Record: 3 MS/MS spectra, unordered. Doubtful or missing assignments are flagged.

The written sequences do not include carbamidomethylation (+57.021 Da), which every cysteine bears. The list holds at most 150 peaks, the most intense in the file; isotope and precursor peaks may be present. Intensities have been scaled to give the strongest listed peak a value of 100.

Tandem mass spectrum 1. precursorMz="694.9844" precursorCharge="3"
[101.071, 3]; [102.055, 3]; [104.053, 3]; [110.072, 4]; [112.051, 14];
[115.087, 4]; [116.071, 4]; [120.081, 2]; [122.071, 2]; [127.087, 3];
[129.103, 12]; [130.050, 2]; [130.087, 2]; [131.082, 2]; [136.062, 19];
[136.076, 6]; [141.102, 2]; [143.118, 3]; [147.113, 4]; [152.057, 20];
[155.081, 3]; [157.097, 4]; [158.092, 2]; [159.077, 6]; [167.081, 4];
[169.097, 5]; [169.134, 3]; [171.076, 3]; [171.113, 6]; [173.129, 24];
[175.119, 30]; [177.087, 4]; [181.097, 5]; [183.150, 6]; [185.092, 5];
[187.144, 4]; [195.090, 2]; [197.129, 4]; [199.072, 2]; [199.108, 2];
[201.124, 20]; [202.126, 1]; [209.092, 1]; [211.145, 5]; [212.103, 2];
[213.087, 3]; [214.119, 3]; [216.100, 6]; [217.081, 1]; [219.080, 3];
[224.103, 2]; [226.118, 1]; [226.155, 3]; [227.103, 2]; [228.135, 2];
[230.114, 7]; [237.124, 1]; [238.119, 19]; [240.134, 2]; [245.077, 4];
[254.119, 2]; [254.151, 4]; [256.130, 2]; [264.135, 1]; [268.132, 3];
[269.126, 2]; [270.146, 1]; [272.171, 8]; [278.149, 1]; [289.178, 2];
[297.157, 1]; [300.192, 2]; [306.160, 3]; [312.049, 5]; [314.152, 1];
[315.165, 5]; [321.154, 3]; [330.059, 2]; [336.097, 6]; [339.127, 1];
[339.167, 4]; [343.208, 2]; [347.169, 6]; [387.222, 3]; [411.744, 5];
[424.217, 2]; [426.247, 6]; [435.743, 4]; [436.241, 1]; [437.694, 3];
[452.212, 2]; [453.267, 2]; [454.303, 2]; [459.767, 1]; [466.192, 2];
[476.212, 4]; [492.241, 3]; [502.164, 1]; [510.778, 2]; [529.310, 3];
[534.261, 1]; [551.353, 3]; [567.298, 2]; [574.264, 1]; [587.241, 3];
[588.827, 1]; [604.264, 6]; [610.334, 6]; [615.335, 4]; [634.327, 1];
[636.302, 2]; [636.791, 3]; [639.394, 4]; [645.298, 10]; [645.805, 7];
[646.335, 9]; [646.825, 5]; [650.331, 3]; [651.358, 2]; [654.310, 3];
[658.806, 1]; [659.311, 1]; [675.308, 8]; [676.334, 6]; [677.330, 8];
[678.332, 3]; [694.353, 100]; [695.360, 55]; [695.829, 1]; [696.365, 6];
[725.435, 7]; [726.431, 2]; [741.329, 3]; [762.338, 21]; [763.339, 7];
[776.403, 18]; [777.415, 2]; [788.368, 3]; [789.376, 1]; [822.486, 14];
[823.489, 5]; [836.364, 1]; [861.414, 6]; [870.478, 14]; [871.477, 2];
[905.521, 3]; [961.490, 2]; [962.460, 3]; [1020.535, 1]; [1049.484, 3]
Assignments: y1 = 175.119, y3 = 347.169, y4 = 476.212, y5 = 604.264, y6 = 675.308, y7 = 762.338, y8 = 861.414, y9 = 962.460, y10 = 1049.484, b2 = 201.124, b3 = 300.192, y1-NH3 = 158.092, y5-NH3 = 587.241, y13-H2O²⁺ = 658.806, y13-NH3²⁺ = 659.311, b7-H3PO4 = 651.358, a2 = 173.129, int. PGT-H2O = 238.119, int. PGT = 256.130, int. T(+79.97)PG = 336.097, immonium Q = 101.071, immonium E = 102.055, b2+i = 202.126, y7+i = 763.339
Top candidate: SLVNT(+79.97)PGTPSSTVSAQEGDR - toss-up; or SLVNTPGT(+79.97)PSSTVSAQEGDR - long shot; or SLVNTPGTPS(+79.97)STVSAQEGDR - long shot
These differ only in where the modification sits.
Protein: AMI1 protein (eat-3, Q7SDY4)

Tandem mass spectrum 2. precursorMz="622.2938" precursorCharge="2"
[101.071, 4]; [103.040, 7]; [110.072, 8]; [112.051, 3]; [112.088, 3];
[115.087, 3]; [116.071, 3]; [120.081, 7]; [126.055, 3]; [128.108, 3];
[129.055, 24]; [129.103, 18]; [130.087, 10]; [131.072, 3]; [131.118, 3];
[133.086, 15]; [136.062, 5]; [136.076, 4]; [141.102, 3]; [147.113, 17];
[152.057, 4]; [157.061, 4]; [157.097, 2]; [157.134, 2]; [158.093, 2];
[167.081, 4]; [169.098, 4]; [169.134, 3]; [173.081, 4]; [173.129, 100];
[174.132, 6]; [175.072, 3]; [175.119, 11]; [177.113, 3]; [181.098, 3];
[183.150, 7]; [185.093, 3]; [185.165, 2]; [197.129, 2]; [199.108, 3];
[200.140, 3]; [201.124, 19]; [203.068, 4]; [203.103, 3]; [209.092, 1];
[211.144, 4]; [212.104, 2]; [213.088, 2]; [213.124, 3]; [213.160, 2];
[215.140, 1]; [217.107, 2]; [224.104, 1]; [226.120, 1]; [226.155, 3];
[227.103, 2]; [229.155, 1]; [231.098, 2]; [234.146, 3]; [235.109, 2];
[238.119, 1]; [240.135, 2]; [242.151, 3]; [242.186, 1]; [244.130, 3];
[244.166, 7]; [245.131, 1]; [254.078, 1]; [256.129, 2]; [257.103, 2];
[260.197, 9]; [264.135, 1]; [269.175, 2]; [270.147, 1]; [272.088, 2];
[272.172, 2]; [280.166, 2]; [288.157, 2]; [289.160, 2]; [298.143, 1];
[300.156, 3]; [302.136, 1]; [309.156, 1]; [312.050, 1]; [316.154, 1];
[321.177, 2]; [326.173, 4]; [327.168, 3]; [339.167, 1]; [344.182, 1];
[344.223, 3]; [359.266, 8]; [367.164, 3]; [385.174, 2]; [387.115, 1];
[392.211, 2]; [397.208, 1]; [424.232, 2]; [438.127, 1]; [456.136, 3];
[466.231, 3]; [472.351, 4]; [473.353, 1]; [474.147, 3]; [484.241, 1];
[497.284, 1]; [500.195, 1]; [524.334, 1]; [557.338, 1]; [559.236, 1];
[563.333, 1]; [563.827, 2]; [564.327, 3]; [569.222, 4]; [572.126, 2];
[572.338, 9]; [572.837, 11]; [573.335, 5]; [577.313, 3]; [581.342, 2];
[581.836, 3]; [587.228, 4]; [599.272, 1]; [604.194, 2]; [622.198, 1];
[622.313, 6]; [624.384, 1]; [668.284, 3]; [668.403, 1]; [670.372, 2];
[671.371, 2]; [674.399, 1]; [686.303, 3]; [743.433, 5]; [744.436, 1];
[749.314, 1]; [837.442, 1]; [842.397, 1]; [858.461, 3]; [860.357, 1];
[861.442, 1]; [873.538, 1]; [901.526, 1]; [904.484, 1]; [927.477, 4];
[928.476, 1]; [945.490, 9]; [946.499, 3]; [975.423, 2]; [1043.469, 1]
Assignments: y1 = 147.113, y2 = 260.197, y3 = 359.266, y4 = 472.351, y9 = 1043.469, b2 = 201.124, b3 = 288.157, y1-H2O = 129.103, y1-NH3 = 130.087, y2-H2O = 242.186, y7-H3PO4 = 743.433, y8-H3PO4 = 858.461, y9-H3PO4 = 945.490, b3-H2O = 270.147, b4-H2O = 385.174, b6-H3PO4 = 559.236, a2 = 173.129, int. LSD-H2O = 298.143, int. LSD = 316.154, a2+i = 174.132, y4+i = 473.353, y7-H3PO4+i = 744.436, y9-H3PO4+i = 946.499
Top candidate: SLSDS(+79.97)SDIVIK - toss-up; or SLSDSS(+79.97)DIVIK - toss-up
These differ only in where the modification sits.
Protein: Actin-6 (arp2, Q1K5W6)

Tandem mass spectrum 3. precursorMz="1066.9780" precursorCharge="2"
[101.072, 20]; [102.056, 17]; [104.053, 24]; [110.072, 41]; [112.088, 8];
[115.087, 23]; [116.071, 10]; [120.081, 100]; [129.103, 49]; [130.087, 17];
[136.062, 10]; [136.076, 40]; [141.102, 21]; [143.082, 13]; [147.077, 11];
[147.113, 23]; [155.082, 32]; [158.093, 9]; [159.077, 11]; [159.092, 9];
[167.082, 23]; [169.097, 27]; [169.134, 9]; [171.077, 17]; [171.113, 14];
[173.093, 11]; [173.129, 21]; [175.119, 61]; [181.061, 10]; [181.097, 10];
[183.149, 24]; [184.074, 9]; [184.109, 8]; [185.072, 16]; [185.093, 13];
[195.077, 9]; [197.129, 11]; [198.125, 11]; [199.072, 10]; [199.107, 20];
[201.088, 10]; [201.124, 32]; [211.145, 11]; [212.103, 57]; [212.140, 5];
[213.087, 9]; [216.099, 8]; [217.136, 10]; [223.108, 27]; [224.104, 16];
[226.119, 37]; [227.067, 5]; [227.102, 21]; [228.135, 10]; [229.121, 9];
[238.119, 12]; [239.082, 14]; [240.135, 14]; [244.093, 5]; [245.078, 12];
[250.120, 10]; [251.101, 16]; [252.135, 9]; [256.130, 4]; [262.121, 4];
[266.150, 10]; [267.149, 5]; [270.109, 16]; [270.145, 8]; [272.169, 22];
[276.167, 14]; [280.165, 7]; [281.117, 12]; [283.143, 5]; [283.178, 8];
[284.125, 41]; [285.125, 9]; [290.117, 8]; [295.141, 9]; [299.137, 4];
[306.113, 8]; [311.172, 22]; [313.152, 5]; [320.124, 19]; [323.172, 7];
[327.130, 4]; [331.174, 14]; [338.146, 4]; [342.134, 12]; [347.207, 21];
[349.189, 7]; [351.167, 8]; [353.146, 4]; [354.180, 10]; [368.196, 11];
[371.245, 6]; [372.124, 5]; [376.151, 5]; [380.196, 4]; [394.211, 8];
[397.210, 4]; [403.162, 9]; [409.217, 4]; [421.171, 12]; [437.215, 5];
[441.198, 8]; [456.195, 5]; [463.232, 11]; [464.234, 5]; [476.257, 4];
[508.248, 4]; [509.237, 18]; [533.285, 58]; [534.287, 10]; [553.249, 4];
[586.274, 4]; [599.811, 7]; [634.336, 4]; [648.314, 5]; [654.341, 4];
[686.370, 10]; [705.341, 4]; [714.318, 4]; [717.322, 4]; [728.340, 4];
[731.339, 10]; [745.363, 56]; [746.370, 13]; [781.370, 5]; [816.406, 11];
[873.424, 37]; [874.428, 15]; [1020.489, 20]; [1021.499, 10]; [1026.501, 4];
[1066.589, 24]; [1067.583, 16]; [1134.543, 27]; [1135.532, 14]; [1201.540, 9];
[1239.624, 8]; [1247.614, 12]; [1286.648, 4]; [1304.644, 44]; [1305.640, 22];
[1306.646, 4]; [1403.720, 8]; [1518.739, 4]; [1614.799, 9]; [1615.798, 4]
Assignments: y1 = 175.119, y2 = 276.167, y3 = 347.207, y4 = 533.285, y5 = 648.314, y6 = 745.363, y7 = 816.406, y8 = 873.424, y9 = 1020.489, y10 = 1134.543, y11 = 1247.614, y12 = 1304.644, y13 = 1403.720, y15 = 1614.799, b2 = 251.101, y1-NH3 = 158.093, y6-NH3 = 728.340, y12-H2O = 1286.648, b3-H3PO4 = 320.124, b4-H3PO4 = 421.171, b7-H3PO4 = 731.339, a2 = 223.108, int. GAP = 226.119, int. APD = 284.125, int. TPN-H2O = 295.141, int. PNV = 311.172, int. TPN = 313.152, int. PNVG = 368.196, immonium R-NH3 = 112.088, immonium F = 120.081, immonium Y = 136.076, immonium W = 159.092, y4+i = 534.287, y6+i = 746.370, y8+i = 874.428, y9+i = 1021.499, y12+i = 1305.640, y12+2i = 1306.646, y15+i = 1615.798
Top candidate: SYS(+79.97)TPNVGLNFGAPDWATR - toss-up; or SYST(+79.97)PNVGLNFGAPDWATR - toss-up; or S(+79.97)YSTPNVGLNFGAPDWATR - long shot
These differ only in where the modification sits.
Protein: Fungal specific transcription factor (col-25, Q7S4Y2)

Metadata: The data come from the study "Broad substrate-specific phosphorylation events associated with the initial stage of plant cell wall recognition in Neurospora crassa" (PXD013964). Source species: Neurospora crassa. The proteins had been digested by trypsin. Mass spectrometer used: Q Exactive.